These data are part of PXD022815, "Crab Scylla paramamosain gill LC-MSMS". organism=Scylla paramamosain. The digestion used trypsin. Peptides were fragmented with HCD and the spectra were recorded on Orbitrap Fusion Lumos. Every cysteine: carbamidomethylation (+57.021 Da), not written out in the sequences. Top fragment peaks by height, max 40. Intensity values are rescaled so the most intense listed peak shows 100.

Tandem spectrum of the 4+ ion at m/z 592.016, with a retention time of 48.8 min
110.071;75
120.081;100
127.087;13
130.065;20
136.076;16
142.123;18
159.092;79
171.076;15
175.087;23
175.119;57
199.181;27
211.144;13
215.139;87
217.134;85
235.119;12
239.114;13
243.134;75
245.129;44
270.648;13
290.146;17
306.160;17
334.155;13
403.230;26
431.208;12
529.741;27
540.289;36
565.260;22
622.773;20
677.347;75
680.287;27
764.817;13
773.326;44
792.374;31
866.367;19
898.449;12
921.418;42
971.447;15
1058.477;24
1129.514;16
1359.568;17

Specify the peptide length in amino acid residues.
18 amino acid residues.

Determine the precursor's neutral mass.
Result 2364.035 Da; calc: (m/z − 1.00728) × 4.

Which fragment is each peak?
120.08 [immonium F], 215.14 [a2+], 217.13 [FP-CO internal], 159.09 [immonium W], 110.07 [immonium H], 677.35 [y5+], 243.13 [b2+], 175.12 [y1+], 773.33 [y12++], 245.13 [FP internal], 921.42 [y7+], 540.29 [y4+], 792.37 [y6+], 529.74 [y8++], 680.29 [y11++], 403.23 [y3+], 1058.48 [y8+], 565.26 [y9++], 622.77 [y10++], 866.37 [y13++], 306.16 [FW-CO internal], 1359.57 [y11+], 290.15 [y2+], 1129.51 [y9+], 334.16 [FW internal], 270.65 [y4++], 764.82 [y12-NH3++], 431.21 [PFW internal]

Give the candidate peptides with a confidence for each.
  LEFPFWWDDAHEDHHIDR - 99%

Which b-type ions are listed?
b2.

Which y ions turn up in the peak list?
y1, y2, y3, y4, y5, y6, y7, y8, y9, y10, y11, y12 and y13.

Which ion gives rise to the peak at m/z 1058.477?
m/z 1058.477 = y8+; the last 8 residues (HEDHHIDR), charge 1+.